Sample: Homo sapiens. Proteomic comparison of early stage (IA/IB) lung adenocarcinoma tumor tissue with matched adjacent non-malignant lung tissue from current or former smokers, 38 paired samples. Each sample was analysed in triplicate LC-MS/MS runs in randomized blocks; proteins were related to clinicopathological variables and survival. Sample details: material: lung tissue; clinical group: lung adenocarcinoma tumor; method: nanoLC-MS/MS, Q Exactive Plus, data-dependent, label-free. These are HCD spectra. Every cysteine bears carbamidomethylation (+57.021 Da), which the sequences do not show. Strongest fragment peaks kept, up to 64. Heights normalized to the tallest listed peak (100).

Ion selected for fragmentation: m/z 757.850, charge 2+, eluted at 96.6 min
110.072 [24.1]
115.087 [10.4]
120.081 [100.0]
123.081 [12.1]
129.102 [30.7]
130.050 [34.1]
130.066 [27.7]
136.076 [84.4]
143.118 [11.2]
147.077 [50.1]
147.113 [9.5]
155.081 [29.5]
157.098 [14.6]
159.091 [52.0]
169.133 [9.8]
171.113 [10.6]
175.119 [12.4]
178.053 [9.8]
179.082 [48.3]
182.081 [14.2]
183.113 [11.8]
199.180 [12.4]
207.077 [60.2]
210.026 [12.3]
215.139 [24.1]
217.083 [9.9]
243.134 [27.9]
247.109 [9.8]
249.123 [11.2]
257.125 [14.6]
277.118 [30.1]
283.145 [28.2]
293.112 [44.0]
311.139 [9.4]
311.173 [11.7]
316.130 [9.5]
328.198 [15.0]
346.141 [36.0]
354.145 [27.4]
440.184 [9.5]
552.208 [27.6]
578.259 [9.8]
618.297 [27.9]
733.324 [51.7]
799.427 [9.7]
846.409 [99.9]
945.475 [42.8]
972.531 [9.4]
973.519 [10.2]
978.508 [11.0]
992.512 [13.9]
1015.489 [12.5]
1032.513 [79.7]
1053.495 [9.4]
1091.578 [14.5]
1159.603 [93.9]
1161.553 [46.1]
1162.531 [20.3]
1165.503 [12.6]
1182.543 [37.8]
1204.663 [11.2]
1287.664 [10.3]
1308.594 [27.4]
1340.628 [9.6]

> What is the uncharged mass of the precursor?
Take the m/z, subtract 1.00728, multiply what remains by 2, and you get 1513.685 Da.

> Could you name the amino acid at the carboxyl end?
Glutamine, written Q.

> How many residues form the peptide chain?
It contains 11 residues.

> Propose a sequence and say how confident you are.
(+43.01)-YFESVLDREWQ (prob. 0.99)

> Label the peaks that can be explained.
120.08,imm. F
846.41,y(6)
136.08,imm. Y
1032.51,y(8)
207.08,b(1)
159.09,imm. W
733.32,y(5)
147.08,y(1)
179.08,a(1)
1161.55,y(9)
945.48,y(7)
1182.54,b(9)
130.05,y(1)-NH3
277.12,internal FE
618.30,y(4)
552.21,b(4)-H2O
354.15,b(2)
1165.50,b(9)-NH3
1015.49,y(8)-NH3
249.12,internal FE-CO
217.08,internal ES
316.13,y(2)-NH3
1053.50,b(8)